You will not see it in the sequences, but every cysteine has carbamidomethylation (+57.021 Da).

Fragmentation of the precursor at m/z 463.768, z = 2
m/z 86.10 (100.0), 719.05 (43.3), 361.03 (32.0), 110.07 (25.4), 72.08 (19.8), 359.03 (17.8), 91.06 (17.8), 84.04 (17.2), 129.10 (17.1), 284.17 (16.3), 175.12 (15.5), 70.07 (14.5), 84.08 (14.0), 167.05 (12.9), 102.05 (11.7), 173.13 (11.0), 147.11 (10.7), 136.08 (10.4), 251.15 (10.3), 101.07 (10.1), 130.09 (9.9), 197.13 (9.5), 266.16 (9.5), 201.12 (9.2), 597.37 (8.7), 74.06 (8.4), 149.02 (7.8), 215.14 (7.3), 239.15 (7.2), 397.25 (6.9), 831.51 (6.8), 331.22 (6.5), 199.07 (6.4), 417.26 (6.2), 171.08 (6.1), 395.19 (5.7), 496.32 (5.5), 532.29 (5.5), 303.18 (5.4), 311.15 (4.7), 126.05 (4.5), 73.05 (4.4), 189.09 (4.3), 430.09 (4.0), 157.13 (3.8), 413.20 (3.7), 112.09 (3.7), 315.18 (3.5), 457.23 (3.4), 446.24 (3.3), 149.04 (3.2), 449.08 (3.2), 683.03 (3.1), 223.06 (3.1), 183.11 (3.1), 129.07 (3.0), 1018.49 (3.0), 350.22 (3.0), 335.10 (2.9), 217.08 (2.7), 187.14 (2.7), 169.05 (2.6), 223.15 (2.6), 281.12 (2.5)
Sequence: ESLTVLHK
Confidence in the match: secure
Other contenders: none
PTMs: none
Calculated monoisotopic mass: 925.5233 Da
Taxon: Schistosoma mansoni
Measured neutral mass: 925.521 Da
Residues the ladder does not order: E1-S2
Fragment ions:
* 72.08 = imm(V)
* 74.06 = imm(T)
* 84.04 = imm(E-18)
* 84.08 = imm(K-17)
* 86.10 = imm(L/I)
* 102.05 = a1
* 110.07 = imm(H)
* 129.10 = y1-18
* 130.09 = y1-17
* 147.11 = y1
* 189.09 = a2
* 199.07 = b2-18
* 217.08 = b2
* 266.16 = y2-18
* 284.17 = y2
* 350.22 = internal VLH
* 397.25 = y3
* 413.20 = b4-18
* 496.32 = y4
* 597.37 = y5

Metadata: Sample origin: Schistosoma mansoni. Sample details: material: male posterior third (back end); time: adult, 45 days after mouse infection; sex: male. The sample was digested using trypsin.